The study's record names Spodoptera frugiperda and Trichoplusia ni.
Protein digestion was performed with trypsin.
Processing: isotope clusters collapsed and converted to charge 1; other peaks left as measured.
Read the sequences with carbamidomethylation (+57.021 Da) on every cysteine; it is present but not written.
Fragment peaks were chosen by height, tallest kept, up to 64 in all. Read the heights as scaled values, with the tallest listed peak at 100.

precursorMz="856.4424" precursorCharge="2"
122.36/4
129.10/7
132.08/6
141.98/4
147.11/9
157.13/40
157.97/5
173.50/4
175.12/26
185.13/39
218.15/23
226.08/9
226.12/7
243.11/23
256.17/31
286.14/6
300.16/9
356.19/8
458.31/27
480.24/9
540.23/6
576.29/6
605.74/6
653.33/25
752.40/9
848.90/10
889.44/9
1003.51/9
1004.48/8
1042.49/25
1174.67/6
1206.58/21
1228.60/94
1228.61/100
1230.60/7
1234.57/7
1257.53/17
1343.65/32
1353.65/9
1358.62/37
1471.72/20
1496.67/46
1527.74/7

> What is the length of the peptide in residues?
Length: 15 residues.

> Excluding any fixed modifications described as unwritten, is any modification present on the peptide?
Yes, modified as follows: deamidation on N14.

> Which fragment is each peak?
{"157.13": "a2", "175.12": "y1", "185.13": "b2", "226.12": "internal-PQ", "243.11": "internal-QN", "256.17": "b3", "300.16": "internal-ALD", "540.23": "y4", "576.29": "internal-PQNHV", "653.33": "y5", "752.40": "y6", "889.44": "y7", "1003.51": "y8", "1228.61": "y10", "1343.65": "y11", "1527.74": "y13"}

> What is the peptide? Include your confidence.
AIALDPQNHVLYSN[Deamidated]R
Confidence: good

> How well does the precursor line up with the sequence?
With a calculated m/z of 856.4417, the error comes to +0.8 ppm.

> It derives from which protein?
Stress-induced-phosphoprotein 1 (LOC113497453, A0A7E5VWU5, Trichoplusia ni), residues 30 to 44.

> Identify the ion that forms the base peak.
m/z 1228.61: y10, the last 10 residues (PQNHVLYSNR), charge 1+.